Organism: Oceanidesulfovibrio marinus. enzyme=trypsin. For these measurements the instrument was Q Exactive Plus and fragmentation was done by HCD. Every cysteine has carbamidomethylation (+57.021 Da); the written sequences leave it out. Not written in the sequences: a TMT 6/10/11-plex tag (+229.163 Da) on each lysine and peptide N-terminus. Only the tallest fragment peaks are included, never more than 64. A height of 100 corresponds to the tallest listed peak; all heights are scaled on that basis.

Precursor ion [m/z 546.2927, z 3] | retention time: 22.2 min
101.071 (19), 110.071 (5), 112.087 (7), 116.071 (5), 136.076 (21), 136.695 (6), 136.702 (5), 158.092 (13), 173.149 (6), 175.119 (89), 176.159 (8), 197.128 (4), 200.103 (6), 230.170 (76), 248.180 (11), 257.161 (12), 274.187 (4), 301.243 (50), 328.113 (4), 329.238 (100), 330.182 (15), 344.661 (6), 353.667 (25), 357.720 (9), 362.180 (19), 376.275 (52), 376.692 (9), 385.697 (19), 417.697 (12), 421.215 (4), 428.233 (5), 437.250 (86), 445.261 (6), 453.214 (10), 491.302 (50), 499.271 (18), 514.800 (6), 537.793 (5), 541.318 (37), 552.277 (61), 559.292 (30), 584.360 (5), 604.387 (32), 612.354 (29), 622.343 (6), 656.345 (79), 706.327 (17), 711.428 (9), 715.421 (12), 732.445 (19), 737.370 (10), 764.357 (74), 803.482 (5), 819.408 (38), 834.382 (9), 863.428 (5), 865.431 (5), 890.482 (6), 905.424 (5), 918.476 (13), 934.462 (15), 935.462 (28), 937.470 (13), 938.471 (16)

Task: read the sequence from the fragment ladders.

The neutral mass of the precursor (m/z 546.2927, 3+) is 1635.856 Da.

y ladder as read from the C-terminus, with water plus a proton (19.018) as the base:
y1 376.275: +357.257 = K(+229.16)
y2 491.302: +115.027 = D
y3 604.387: +113.085 = L/I
y4 732.445: +128.058 = Q
y5 803.482: +71.037 = A
MH+ exceeds the last y ion by 833.38, corresponding to residues not identified by this step

b series read N-terminus first; origin at a proton (1.007):
b1 329.238: +328.231 = V with the terminal +229.16
b3 559.292: +230.054 = perhaps D + D
b4 706.327: +147.035 = M(+15.99)
b5 834.382: +128.055 = Q
b6 905.424: +71.042 = A

From these steps alone: V<230.054>M(ox)QAQLDK. L stands for leucine or isoleucine, which have the same mass.

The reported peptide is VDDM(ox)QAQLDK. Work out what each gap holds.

DD accounts for the 230.054 gap (calc. 230.054).
Calculated mass 1635.854 Da; observed 1635.856 Da.

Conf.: 99%
Fragment annotation:
376.275 → y1
491.302 → y2
604.387 → y3
732.445 → y4
803.482 → y5
329.238 → b1
559.292 → b3
706.327 → b4
834.382 → b5
905.424 → b6
715.421 → y4-NH3
357.720 → y4-H2O^2+
301.243 → a1
101.071 → imm(Q)
230.170 → cleaved tag